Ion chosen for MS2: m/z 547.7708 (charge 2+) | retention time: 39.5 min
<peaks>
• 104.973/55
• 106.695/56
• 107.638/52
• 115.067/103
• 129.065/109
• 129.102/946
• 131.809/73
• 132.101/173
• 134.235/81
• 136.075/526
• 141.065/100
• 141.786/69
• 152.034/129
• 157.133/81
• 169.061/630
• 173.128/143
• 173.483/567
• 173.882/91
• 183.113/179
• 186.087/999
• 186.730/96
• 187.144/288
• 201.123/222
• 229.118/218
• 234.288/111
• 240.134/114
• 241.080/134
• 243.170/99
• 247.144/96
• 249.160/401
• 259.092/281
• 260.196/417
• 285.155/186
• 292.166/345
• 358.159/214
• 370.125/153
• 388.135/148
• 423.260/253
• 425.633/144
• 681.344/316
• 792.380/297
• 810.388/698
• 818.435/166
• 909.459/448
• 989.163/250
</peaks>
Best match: GQVEEEYKL - 99%
Chemical formula: C48H75N11O18
Calculated mass: 1093.5292 Da
Cleavages seen: 6 of 8
Source protein: TBC1 domain family member 16 (TBC1D16, Q8TBP0)
Protein's organism: Homo sapiens
Order taken from the database: G1-Q2
Peak assignments:
  132.101 y(1)
  136.075 Imm-Y
  169.061 b(2)-NH3
  186.087 b(2)
  201.123 internal VE-CO
  229.118 internal VE
  241.080 internal EE-H2O
  243.170 y(2)-NH3
  259.092 internal EE
  260.196 y(2)
  285.155 b(3)
  292.166 internal YK
  358.159 internal VEE
  370.125 internal EEE-H2O
  388.135 internal EEE
  423.260 y(3)
  681.344 y(5)
  792.380 y(6)-H2O
  810.388 y(6)
  909.459 y(7)

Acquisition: The sample under study is from Homo sapiens. Sample details: run type: fraction series; strain: SK-N-MC expressing HLA-A*02:01; material: cells; health: Ewing sarcoma; treatment: untreated; extract: HLA class I peptides (bb7.2 immunoprecipitation); fraction: 5. These are peptides measured without any protease digest. MS used: Orbitrap Fusion.